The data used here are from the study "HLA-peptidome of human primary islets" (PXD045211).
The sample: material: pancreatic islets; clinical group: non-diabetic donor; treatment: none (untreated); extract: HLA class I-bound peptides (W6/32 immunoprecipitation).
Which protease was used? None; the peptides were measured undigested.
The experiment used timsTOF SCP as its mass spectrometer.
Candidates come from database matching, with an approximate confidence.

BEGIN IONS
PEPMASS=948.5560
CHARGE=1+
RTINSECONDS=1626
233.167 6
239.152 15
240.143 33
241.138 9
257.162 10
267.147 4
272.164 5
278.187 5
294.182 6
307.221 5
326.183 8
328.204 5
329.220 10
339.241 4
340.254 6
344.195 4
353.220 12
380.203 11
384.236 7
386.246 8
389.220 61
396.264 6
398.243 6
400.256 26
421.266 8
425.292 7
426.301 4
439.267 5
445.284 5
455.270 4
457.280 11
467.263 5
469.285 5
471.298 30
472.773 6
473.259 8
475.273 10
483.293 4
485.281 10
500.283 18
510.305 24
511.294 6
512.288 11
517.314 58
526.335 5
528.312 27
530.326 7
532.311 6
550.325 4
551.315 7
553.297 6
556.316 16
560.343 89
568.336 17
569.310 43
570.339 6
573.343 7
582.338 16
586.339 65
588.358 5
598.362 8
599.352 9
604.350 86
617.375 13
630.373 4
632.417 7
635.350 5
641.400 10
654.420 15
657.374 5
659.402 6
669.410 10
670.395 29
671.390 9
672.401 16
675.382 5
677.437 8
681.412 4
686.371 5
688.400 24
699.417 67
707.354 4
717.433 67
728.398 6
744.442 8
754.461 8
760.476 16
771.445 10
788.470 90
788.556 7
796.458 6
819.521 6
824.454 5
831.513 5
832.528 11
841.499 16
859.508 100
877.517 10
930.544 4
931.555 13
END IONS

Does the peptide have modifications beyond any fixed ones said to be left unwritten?
No reportable modification.

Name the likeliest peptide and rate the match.
FLQKSLAAA
Certainty: near certain, 99%
Other possibilities: -

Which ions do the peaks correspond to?
560.343 y6, 688.400 y7, 389.220 b3, 517.314 b4, 604.350 b5, 717.433 b6, 788.470 b7, 859.508 b8, 670.395 y7-H2O, 586.339 b5-H2O, 699.417 b6-H2O, 771.445 b7-NH3, 841.499 b8-H2O, 233.167 a2, 760.476 a7, 831.513 a8, 930.544 p-H2O, 257.162 internal QK, 272.164 internal SLA, 326.183 internal QKS-H2O, 329.220 internal KSL, 344.195 internal QKS, 400.256 internal KSLA, 457.280 internal LQKS, 671.390 y7-H2O 13C

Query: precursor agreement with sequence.
The mass error is +5.0 ppm, as the calculated m/z is 948.5513.

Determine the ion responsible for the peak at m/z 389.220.
You are looking at b3 at m/z 389.220, which corresponds to the first 3 residues (FLQ), charge 1+.

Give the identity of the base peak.
That's b8 at m/z 859.508, in other words the first 8 residues (FLQKSLAA), charge 1+.